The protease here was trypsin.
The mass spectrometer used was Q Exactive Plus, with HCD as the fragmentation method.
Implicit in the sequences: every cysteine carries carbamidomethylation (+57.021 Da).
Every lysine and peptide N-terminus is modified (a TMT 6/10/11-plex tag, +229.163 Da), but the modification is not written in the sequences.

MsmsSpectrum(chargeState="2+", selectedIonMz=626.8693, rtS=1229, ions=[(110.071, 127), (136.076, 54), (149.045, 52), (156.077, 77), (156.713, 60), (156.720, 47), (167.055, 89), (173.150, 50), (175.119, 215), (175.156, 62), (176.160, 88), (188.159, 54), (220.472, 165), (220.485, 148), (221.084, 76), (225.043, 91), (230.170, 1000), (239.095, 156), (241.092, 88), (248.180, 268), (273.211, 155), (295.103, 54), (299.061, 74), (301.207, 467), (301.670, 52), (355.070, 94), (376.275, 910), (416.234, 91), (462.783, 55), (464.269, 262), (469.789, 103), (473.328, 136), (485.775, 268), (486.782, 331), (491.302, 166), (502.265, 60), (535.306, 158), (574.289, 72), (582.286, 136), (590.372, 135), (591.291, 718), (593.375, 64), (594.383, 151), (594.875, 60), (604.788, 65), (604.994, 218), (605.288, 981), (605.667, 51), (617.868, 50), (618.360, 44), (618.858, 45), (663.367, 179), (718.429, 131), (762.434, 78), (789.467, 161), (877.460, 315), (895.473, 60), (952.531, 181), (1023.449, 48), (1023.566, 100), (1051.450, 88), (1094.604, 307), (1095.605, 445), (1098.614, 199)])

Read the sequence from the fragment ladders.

Converting the precursor at m/z 626.8693 (2+) to neutral mass gives 1251.724 Da.

y ions, from the C-terminus, starting at water plus a proton (19.018):
y1 376.275: +357.257 = K(+229.16)
y2 491.302: +115.027 = D
y3 590.372: +99.070 = V
y4 718.429: +128.057 = Q
y5 789.467: +71.038 = A
y6 952.531: +163.064 = Y
Whole peptide (MH+) minus the last y ion: 300.20 = A with the terminal +229.16

The b ladder begins at 1.007 (a proton) and is read from the N-terminus:
b1 301.207: +300.200 = A with the terminal +229.16
b2 464.269: +163.062 = Y
b3 535.306: +71.037 = A
b4 663.367: +128.061 = Q
b5 762.434: +99.067 = V
b6 877.460: +115.026 = D
Final b -> MH+ less water: 357.26 = K(+229.16)

We match the spectrum to AYAQVDK, calculated mass 1251.723 Da.

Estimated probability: 0.99
Ions assigned: y1 376.28, y2 491.30, y3 590.37, y4 718.43, y5 789.47, y6 952.53, b1 301.21, b2 464.27, b3 535.31, b4 663.37, b5 762.43, b6 877.46, a1 273.21, precursor-H2O(2+) 617.87, precursor-NH3(2+) 618.36, Y immonium 136.08, whole tag 230.17, precursor-NH3(2+) isotope 618.86